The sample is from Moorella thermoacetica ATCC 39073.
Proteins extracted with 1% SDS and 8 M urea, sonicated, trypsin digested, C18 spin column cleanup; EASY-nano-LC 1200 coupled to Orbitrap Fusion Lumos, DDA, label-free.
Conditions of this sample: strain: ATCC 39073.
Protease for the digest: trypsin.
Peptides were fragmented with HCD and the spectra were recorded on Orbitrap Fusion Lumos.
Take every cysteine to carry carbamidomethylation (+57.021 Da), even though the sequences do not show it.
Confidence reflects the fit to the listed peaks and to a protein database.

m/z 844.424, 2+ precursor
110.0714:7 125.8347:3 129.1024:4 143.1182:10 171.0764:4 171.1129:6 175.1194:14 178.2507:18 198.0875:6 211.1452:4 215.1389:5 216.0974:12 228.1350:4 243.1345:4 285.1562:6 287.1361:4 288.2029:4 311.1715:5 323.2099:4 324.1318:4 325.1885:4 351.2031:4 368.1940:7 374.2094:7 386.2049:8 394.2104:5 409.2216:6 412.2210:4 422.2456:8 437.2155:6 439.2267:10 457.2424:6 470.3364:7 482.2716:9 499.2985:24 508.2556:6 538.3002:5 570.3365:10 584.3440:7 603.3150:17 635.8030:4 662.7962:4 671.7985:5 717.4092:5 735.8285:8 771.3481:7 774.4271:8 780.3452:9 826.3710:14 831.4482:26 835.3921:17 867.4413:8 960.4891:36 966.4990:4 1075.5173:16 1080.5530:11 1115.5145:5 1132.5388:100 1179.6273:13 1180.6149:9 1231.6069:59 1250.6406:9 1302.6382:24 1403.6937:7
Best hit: GLNTAVGDEGGFAPNLR - 99%
Monoisotopic mass: 1686.8325 Da; Share of listed intensity explained: 62%; Backbone bonds with an ion: 14 of 16
What each peak is:
a2 143.1182
b2 171.1129
y1 175.1194
internal-NT-H2O 198.0875
internal-NT 216.0974
internal-LN 228.1350
b3 285.1562
internal-NTA 287.1361
y2 288.2029
internal-PNL 325.1885
b4-H2O 368.1940
b4 386.2049
b5-H2O 439.2267
b5 457.2424
y4-NH3 482.2716
y4 499.2985
b6-H2O 538.3002
y5 570.3365
y6 717.4092
y7 774.4271
y8 831.4482
y9 960.4891
y10 1075.5173
y11-NH3 1115.5145
y11 1132.5388
y12 1231.6069
y13 1302.6382
y14 1403.6937